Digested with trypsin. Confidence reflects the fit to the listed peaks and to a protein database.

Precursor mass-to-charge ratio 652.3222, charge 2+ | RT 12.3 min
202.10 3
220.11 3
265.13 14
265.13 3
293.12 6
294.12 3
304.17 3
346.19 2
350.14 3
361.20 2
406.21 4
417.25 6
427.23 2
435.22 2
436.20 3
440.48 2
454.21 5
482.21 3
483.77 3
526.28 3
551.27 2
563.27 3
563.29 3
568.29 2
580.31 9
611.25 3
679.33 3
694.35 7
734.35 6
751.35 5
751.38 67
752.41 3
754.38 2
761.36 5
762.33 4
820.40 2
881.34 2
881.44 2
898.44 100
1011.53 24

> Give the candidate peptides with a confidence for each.
EYIFGNYIER
Confidence: 99%

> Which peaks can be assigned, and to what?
[(898.44, "y7"), (751.38, "y6"), (1011.53, "y8"), (580.31, "y4"), (694.35, "y5"), (417.25, "y3"), (734.35, "y6-NH3"), (563.29, "y4-NH3")]

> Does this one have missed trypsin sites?
None.